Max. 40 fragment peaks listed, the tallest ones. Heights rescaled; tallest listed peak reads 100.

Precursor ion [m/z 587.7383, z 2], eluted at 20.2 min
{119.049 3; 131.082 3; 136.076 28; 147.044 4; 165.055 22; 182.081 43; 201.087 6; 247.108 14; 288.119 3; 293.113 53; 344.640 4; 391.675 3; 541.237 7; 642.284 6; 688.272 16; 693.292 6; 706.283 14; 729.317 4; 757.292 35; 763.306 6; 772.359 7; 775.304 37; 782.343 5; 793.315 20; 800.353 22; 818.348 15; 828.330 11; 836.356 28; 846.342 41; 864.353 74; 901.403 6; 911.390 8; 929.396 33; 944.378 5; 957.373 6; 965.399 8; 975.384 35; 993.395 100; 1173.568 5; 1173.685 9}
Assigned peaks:
mz,ion
182.081,y(1)
944.378,y(8)
706.283,b(6)
793.315,b(7)
864.353,b(8)
993.395,b(9)
293.113,y(2)-H2O
541.237,b(5)-H2O
642.284,b(6)-CH4SO
688.272,b(6)-H2O
344.640,b(6)-H2O^2
729.317,b(7)-CH4SO
775.304,b(7)-H2O
800.353,b(8)-CH4SO
846.342,b(8)-H2O
929.396,b(9)-CH4SO
975.384,b(9)-H2O
836.356,a(8)
965.399,a(9)
201.087,internal AE
288.119,internal SAE
136.076,imm. Y
Top hit: ETDRGM(ox)SAEY
Confidence: firm, 99%
Elemental formula: C46H71N13O21S
Theoretical neutral mass: 1173.4608 Da
Bond coverage: 5 of 9
Protein: Sorting and assembly machinery component 50 homolog (SAMM50, Q9Y512)
Precursor neutral mass: 1173.462 Da
Order not shown by the fragments: E1-T2, D3-M6

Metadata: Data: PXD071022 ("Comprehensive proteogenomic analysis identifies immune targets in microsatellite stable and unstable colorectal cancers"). The sample material stems from Homo sapiens. Protease: none. The mass spectrometer used for acquisition was Orbitrap Ascend.